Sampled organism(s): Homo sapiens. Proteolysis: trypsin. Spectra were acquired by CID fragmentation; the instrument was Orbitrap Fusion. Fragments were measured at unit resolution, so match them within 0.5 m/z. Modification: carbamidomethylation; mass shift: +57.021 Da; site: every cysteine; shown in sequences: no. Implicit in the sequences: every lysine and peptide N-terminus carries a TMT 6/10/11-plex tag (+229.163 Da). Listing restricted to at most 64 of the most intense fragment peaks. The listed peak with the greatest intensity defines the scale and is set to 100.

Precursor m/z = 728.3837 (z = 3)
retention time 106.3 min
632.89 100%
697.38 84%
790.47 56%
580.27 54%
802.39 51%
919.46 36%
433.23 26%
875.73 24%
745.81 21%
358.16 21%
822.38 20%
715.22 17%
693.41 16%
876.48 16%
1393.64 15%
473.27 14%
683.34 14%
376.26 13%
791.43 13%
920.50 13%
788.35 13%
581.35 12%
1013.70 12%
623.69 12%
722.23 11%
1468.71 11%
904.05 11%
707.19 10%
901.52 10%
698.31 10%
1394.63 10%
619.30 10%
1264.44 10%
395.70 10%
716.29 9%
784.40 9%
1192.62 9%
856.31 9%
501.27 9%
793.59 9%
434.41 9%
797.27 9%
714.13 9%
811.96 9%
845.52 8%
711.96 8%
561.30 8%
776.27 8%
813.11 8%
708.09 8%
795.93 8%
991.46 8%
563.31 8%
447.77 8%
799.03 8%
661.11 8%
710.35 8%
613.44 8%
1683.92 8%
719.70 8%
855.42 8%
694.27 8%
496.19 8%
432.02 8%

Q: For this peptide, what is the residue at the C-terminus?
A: Lysine (K).

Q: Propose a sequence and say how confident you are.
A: RDVDFEGTDEPIFGK
ID confidence: 0.99

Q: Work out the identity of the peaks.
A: 376.26 (y1), 395.70 (y5(2+)), 432.02 (b5(2+)), 433.23 (y2), 434.41 (y2+i), 473.27 (a2), 496.19 (b6(2+)), 501.27 (b2), 563.31 (y3-17), 580.27 (y3), 581.35 (y3+i), 632.89 (b9(2+)), 661.11 (y10(2+)), 693.41 (y4), 694.27 (y4+i), 697.38 (b10(2+) or b4-18), 715.22 (b4), 716.29 (b4+i), 745.81 (b11(2+)), 790.47 (y5), 791.43 (y5+i), 793.59 (b12-18(2+)), 802.39 (b12(2+)), 901.52 (y6-18), 919.46 (y6), 920.50 (y6+i), 991.46 (b6), 1192.62 (y9), 1264.44 (b9), 1393.64 (b10), 1394.63 (b10+i), 1468.71 (y11)

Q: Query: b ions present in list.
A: b2, b4, b5, b6, b9, b10, b11 and b12.

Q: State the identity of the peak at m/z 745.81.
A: The ion b11(2+) accounts for m/z 745.81: the first 11 residues (RDVDFEGTDEP), charge 2+.